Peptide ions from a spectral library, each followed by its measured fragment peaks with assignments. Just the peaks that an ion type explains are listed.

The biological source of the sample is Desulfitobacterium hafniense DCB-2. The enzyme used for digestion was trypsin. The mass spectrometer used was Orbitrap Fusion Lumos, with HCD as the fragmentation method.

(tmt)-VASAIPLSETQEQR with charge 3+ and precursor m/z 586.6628
101.072;1% "imm. Q",102.056;1% "imm. E"
158.094;4% "y1-NH3",175.120;14% "y1"
183.151;31% "int. IP-CO",189.089;2% "int. SE-CO"
201.125;1% "int. LS",211.146;10% "int. IP"
212.105;2% "int. TQ-H2O",217.084;4% "int. SE"
230.115;4% "int. TQ",230.172;14% "whole tag"
240.100;2% "int. QE-H2O",258.111;2% "int. QE"
280.168;4% "int. PLS-H2O",286.153;6% "y2-NH3"
298.179;5% "int. PLS",300.122;2% "int. SET-H2O"
301.246;7% "a1",303.180;16% "y2"
318.132;1% "int. SET",329.242;12% "b1"
341.149;1% "int. ETQ-H2O",359.159;2% "int. ETQ"
372.284;1% "a2",400.279;13% "b2"
415.197;1% "y3-NH3",427.222;2% "int. PLSE"
432.224;5% "y3",459.317;4% "a3"
469.301;10% "b3-H2O",487.312;50% "b3"
530.355;22% "a4",540.339;14% "b4-H2O"
542.274;1% "y4-H2O",543.257;3% "y4-NH3"
558.350;100% "b4",560.283;7% "y4"
643.321;1% "y5-H2O",643.439;10% "a5"
644.306;1% "y5-NH3",661.331;18% "y5"
671.435;51% "b5",772.364;2% "y6-H2O"
790.375;10% "y6",859.396;6% "y7-H2O"
877.407;51% "y7",972.481;3% "y8-H2O"
990.492;19% "y8",1069.535;3% "y9-H2O"
1070.531;4% "y9-H2O isotope",1087.545;22% "y9"
Chance of being right: 99%

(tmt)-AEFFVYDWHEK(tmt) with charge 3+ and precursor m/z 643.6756
110.072;45% "imm. H",120.082;28% "imm. F"
136.077;35% "imm. Y",159.093;59% "imm. W"
219.151;2% "int. FV-CO",230.172;34% "whole tag"
239.116;5% "int. HE-CO",247.146;1% "int. FV"
249.101;3% "int. HE-H2O",249.126;1% "int. EF-CO"
251.105;2% "int. YD-CO",267.111;8% "int. HE"
267.152;2% "int. FF-CO",273.215;6% "a1"
277.121;2% "int. EF",279.100;5% "int. YD"
295.147;2% "int. FF",296.153;2% "int. WH-CO"
301.210;12% "b1",321.696;42% "y3 2+"
324.149;10% "int. WH",359.253;1% "y1-NH3"
376.280;50% "y1",378.170;2% "int. VYD"
402.259;8% "a2",406.223;15% "y4-NH3 2+"
414.736;6% "y4 2+",424.191;2% "int. EFF"
430.255;40% "b2",439.177;2% "int. DWH"
453.193;2% "int. WHE",472.251;2% "y5 2+"
487.313;11% "y2-H2O",505.324;100% "y2"
549.329;15% "a3",553.783;2% "y6 2+"
554.285;2% "y6 2+ isotope",577.325;66% "b3"
696.399;22% "a4",724.394;89% "b4"
795.468;9% "a5",823.464;45% "b5"
828.465;13% "y4",943.493;9% "y5"
958.532;2% "a6",986.528;8% "b6"
1101.555;55% "b7",1106.557;7% "y6"
1205.627;2% "y7",1259.641;3% "a8"
1260.643;3% "a8 isotope",1287.636;3% "b8"
Chance of being right: 99%

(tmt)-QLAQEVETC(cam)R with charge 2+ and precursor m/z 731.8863
102.056;8% "imm. E",112.088;5% "imm. R-NH3"
133.044;13% "imm. C(cam)",158.093;13% "y1-NH3"
175.120;50% "y1",200.104;13% "int. AQ"
201.125;4% "int. EV-CO",229.120;7% "int. EV"
230.172;98% "whole tag",234.092;4% "int. TC(cam)-CO"
258.110;14% "int. QE",262.087;17% "int. TC(cam)"
313.190;9% "int. LAQ",318.125;36% "y2-NH3"
329.148;13% "int. AQE",330.236;54% "a1"
335.152;15% "y2",357.180;6% "int. QEV"
358.232;100% "b1",419.174;24% "y3-NH3"
436.201;52% "y3",442.233;8% "int. LAQE"
443.322;10% "a2",471.317;59% "b2"
514.360;5% "a3",542.354;61% "b3"
548.219;7% "y4-NH3",565.244;11% "y4"
642.420;6% "a4",647.287;4% "y5-NH3"
664.313;43% "y5",670.414;57% "b4"
723.372;14% "p-NH3 2+",771.462;20% "a5"
782.431;5% "b5-NH3",793.356;12% "y6"
799.457;91% "b5",870.532;6% "a6"
881.500;4% "b6-NH3",898.526;31% "b6"
904.391;11% "y7-NH3",921.415;20% "y7"
992.453;56% "y8",999.580;5% "a7"
1010.546;5% "b7-NH3",1027.570;34% "b7"
1087.529;4% "y9-H2O",1105.538;83% "y9"
1128.617;7% "b8"
Chance of being right: 99%

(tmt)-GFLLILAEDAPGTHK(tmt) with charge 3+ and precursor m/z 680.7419
110.072;6% "imm. H",120.082;4% "imm. F"
155.083;6% "int. PG",185.130;3% "int. LA"
199.182;2% "int. LL-CO",227.177;3% "int. LL"
230.172;19% "whole tag",238.120;4% "int. PGT-H2O"
256.131;5% "int. PGT",257.173;21% "y2 2+"
307.697;8% "y3 2+",316.117;8% "int. AED"
336.210;6% "y4 2+",375.730;5% "y5-H2O 2+"
376.280;31% "y1",384.736;26% "y5 2+"
393.190;4% "int. PGTH",406.270;7% "a2"
420.256;3% "y6 2+",434.264;15% "b2"
513.340;30% "y2",519.354;7% "a3"
547.350;41% "b3",614.388;9% "y3"
632.439;8% "a4",660.435;100% "b4"
671.411;19% "y4",745.523;5% "a5"
768.464;46% "y5",773.520;81% "b5"
839.501;11% "y6",886.605;23% "b6"
954.526;6% "y7",957.645;11% "b7"
1083.572;4% "y8",1086.684;4% "b8"
1154.612;4% "y9",1201.713;15% "b9"
1272.749;4% "b10"
Chance of being right: 99%